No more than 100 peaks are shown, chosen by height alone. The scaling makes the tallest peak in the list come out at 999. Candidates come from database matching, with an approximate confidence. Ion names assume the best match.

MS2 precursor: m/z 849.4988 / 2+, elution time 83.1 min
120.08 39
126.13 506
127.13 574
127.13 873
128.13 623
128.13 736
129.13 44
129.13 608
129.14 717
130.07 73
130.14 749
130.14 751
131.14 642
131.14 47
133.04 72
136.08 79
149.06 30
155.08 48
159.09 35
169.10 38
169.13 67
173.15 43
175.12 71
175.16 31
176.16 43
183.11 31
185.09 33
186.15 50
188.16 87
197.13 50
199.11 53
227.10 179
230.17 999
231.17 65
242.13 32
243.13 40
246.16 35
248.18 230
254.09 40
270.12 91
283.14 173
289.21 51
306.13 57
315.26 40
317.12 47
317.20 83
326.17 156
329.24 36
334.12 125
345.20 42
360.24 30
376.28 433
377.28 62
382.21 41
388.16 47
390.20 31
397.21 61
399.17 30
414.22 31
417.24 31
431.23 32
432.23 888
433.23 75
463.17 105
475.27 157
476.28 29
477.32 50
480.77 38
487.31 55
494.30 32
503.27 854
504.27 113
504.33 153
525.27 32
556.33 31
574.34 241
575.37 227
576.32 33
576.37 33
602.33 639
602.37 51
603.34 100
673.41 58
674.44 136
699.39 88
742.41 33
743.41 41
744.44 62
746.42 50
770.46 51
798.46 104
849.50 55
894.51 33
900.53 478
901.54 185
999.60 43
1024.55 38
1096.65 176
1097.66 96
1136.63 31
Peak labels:
376.28,y1 +K(tmt)
504.33,y2 +Q
575.37,y3 +A
674.44,y4 +V
900.53,y6 +PE
999.60,y7 +V
1096.65,y8 +P
317.20,b1 +(tmt)-S
432.23,b2 +D
503.27,b3 +A
602.33,b4 +V
699.39,b5 +P
798.46,b6 +V
1024.55,b8 +PE
487.31,y2-NH3
414.22,b2-H2O
289.21,a1
475.27,a3
574.34,a4
770.46,a6
849.50,parent++
169.13,internal VP-CO
197.13,internal VP
199.11,internal PE-CO
227.10,internal PE
326.17,internal VPE
397.21,internal PEVA
525.27,internal PEVAQ
230.17,whole tag
126.13,reporter
127.13,reporter
127.13,reporter
128.13,reporter
128.13,reporter
129.13,reporter
129.13,reporter
129.14,reporter
130.14,reporter
130.14,reporter
131.14,reporter
131.14,reporter
231.17,whole tag M+1
377.28,y1 M+1
433.23,b2 M+1
476.28,a3 M+1
504.27,b3 M+1
576.37,y3 M+1
603.34,b4 M+1
901.54,y6 M+1
1097.66,y8 M+1
Peptide call: (tmt)-SDAVPVPEVAQK(tmt) (99%)
Elemental formula: C70[13C]8H130N16[15N]2O23
Share of listed intensity explained: 84%
Bonds covered: 10 of 11
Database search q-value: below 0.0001
Protein match: Neurabin-1 (Ppp1r9a, H3BJD6)
Residues: 274-285
Protein's organism: Mus musculus
Precursor neutral mass: 1696.983 Da

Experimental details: Biological source: Mus musculus. Recorded for this sample: material: spinal cord, Triton X-100 insoluble fraction; extract: 0.5% Triton X-100 insoluble fraction. Proteins were subjected to digestion with trypsin. Instrument of acquisition: Orbitrap Fusion Lumos.